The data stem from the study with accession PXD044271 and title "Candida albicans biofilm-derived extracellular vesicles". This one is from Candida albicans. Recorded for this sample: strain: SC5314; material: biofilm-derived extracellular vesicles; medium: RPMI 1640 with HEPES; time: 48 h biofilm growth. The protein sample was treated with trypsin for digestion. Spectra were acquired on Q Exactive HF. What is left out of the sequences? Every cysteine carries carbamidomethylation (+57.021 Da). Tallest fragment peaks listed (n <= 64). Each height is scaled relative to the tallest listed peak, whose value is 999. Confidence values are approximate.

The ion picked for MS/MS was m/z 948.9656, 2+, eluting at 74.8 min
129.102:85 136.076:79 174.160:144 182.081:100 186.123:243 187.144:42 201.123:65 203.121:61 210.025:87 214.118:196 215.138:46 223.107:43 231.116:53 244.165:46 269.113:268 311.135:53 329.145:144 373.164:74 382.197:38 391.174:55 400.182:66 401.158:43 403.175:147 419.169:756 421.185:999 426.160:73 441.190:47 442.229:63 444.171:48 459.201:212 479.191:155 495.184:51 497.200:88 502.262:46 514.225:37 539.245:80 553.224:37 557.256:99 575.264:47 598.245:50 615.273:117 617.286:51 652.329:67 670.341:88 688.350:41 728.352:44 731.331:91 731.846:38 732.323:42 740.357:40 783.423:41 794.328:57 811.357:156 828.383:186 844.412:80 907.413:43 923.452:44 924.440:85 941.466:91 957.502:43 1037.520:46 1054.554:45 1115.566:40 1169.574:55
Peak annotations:
136.076 Imm-Y
182.081 y1
186.123 a2
214.118 b2
269.113 y2
311.135 b3-H2O
329.145 b3
382.197 y3
400.182 b4
497.200 b5-NH3
514.225 b5
598.245 b6-NH3
615.273 b6
728.352 y7
811.357 b8-NH3
828.383 b8
923.452 b9-H2O
924.440 b9-NH3
941.466 b9
1037.520 b10-NH3
1054.554 b10
1169.574 b11
Best hit: NVDANTNVLLDSGTTISY
Confidence: confident
Formula: C80H129N21O32 | Precursor mass error: +2.8 ppm | Bonds covered: 12 of 17 | From protein: Secreted aspartic protease 5 (SAP5, P43094) | Protein positions: 284-301 | Precursor neutral mass: 1895.917 Da